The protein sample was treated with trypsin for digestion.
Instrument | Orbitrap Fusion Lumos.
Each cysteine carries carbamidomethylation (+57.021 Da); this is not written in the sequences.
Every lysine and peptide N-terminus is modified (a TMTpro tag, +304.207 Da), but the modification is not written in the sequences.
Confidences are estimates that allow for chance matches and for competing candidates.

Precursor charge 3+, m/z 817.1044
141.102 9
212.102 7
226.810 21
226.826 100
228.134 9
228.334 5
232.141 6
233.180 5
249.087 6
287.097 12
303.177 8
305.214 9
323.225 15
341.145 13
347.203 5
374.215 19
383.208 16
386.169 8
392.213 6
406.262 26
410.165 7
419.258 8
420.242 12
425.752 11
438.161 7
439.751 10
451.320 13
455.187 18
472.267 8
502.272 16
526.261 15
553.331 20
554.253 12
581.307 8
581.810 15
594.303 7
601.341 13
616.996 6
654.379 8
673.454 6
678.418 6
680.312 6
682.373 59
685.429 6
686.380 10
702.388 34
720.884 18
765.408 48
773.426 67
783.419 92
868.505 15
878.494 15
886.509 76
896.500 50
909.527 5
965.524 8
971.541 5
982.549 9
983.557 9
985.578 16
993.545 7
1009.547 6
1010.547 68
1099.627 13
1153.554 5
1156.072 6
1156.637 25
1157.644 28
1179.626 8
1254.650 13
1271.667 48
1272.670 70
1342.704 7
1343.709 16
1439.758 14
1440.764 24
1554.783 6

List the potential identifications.
TFETINPAN[Deamidated]GNVLATVQAAGR (prob. 0.95)

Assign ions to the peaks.
783.419 = b4 | 886.509 = y9 | 1272.670 = y13 13C | 1010.547 = b6 | 773.426 = y8 | 682.373 = b3 | 896.500 = b5 | 1271.667 = y13 | 765.408 = b4-H2O | 702.388 = y7 | 1157.644 = y12 13C | 406.262 = b1 | 1156.637 = y12 | 1440.764 = y15 13C | 553.331 = b2 | 374.215 = y4 | 455.187 = internal PAN[Deamidated]GN | 985.578 = y10 | 502.272 = y5 | 868.505 = y9-H2O | 878.494 = b5-H2O | 1439.758 = y15 | 1099.627 = y11 | 601.341 = y6 | 1254.650 = y13-NH3 | 341.145 = internal PAN[Deamidated]G | 554.253 = internal PAN[Deamidated]GNV | 287.097 = internal N[Deamidated]GN | 983.557 = a6 13C | 228.134 = internal IN | 982.549 = a6 | 305.214 = tag ion | 386.169 = internal N[Deamidated]GNV | 303.177 = y3 | 654.379 = a3 | 1342.704 = y14 | 212.102 = internal NP | 232.141 = y2

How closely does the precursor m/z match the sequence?
The deviation from the calculated m/z of 817.1051 is -0.8 ppm.

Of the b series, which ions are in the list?
b1, b2, b3, b4, b5 and b6.

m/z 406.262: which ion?
It is b1 at m/z 406.262: the first residue (T), charge 1+.

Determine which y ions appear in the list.
y2, y3, y4, y5, y6, y7, y8, y9, y10, y11, y12, y13, y14 and y15.